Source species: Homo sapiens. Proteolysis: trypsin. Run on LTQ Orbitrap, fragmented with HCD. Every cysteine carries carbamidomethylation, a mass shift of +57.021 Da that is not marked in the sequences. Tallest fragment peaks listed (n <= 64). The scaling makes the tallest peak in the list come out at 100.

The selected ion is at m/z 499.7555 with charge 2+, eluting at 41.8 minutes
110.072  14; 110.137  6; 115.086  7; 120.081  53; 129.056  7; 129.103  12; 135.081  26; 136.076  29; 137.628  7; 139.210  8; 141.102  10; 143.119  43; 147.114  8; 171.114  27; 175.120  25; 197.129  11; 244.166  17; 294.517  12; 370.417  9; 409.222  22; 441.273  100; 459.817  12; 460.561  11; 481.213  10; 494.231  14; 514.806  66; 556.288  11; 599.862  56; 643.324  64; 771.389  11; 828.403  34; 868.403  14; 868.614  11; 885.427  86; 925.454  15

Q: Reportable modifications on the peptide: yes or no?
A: No modification to report.

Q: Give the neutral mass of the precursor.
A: Applying (m/z − 1.00728) × 2 yields 997.496 Da.

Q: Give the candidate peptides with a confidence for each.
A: LGGQSFFSR
Confidence: very strong
Also possible: none in contention

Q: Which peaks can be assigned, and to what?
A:
ion	m/z
y1	175.12
y3	409.22
y4	556.29
y5	643.32
y6	771.39
y7	828.40
y8	885.43
b2	171.11
y8-NH3	868.40
a2	143.12
imm F	120.08

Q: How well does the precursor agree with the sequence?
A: That is an error of -1.7 ppm, since the calculated m/z is 499.7563.

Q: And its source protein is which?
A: KICSTOR subunit 2 (KICS2, Q96MD2), residues 78 to 86.

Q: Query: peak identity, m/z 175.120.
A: The peak at m/z 175.120 belongs to y1, i.e. the last residue (R), charge 1+.

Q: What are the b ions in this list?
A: b2.